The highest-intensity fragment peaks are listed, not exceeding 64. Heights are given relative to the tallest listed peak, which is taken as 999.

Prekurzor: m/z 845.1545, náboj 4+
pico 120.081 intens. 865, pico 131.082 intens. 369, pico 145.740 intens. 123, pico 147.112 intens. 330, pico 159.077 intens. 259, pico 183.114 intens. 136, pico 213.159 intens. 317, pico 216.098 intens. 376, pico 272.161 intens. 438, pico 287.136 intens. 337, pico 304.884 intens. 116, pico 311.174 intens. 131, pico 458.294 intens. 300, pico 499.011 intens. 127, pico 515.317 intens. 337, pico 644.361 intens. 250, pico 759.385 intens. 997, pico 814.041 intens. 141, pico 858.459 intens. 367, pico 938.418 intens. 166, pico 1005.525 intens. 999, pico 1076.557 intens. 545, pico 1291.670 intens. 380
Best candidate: SAIANAEHNYEM[+15.9949]DANNLVISQAFVDEGPTLK 0.90
Mods: oxidation on M12
Elemental formula: C145H225N39O52S
Precursor error: +0.2 ppm
Share of listed intensity explained: 89%
Bond coverage: 11 of 30
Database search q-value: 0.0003
From protein: Large ribosomal subunit protein uL22 (rplV, P42060)
Peaks accounted for: 1005.525: y9, 759.385: y7, 120.081: imm(F), 1076.557: y10, 272.161: b3, 1291.670: y12, 216.098: int SQ, 131.082: a2, 858.459: y8, 515.317: y5, 287.136: int SQA, 147.112: y1, 213.159: int LV, 458.294: y4, 159.077: b2, 644.361: y6

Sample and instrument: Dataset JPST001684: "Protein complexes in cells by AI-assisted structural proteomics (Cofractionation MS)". Organism of origin: Bacillus subtilis subsp. subtilis str. 168. Conditions of this sample: strain: 168. Protein digestion was performed with trypsin. Acquisition was done on Q Exactive.